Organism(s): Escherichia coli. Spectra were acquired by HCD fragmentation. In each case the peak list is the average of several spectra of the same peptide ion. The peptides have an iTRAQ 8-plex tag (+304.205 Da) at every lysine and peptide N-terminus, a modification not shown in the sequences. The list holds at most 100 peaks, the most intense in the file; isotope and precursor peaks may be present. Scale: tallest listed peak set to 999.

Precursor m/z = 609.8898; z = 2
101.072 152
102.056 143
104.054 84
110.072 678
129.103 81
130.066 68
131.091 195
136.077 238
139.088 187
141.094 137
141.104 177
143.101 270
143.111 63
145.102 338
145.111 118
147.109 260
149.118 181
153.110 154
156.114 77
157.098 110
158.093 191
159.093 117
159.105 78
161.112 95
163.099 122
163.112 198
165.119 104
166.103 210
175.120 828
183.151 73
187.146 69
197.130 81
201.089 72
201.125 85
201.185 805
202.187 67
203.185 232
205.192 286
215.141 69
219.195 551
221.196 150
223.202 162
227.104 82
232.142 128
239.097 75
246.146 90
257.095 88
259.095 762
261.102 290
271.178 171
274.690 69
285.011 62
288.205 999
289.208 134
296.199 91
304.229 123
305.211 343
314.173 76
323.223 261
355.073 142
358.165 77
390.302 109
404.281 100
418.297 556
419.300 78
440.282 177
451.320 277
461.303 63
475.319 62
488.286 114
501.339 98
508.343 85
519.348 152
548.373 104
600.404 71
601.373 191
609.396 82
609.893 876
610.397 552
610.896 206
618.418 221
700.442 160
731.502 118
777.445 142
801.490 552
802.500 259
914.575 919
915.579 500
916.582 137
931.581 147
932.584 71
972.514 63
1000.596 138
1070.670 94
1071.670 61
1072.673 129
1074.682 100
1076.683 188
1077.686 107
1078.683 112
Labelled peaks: 175.120 -> y1 +R, 288.205 -> y2 +I, 488.286 -> y4 +AE, 601.373 -> y5 +I, 700.442 -> y6 +V, 801.490 -> y7 +T, 418.297 -> b1 +L, 519.348 -> b2 +T, 618.418 -> b3 +V, 731.502 -> b4 +I, 931.581 -> b6 +AE, 158.093 -> y1-NH3, 271.178 -> y2-NH3, 501.339 -> b2-H2O, 600.404 -> b3-H2O, 390.302 -> a1, 609.893 -> parent++, 314.173 -> int IAE, 102.056 -> imm E, 305.211 -> cleaved tag, 289.208 -> y2 isotope, 419.300 -> b1 isotope, 610.397 -> parent++ isotope, 610.896 -> parent++ 2nd isotope, 802.500 -> y7 isotope, 932.584 -> b6 isotope
Peptide matches:
1) LTVIAEIR [99%]
PTMs: only the fixed ones; Molecular formula: C48[13C]7H99N14[15N]O15; Theoretical neutral mass: 1217.7650 Da; Intensity explained: 36%; Backbone bonds with an ion: 6 of 7; Protein match: Probable quinol monooxygenase YgiN (ygiN, P0ADU2); Organism: Escherichia coli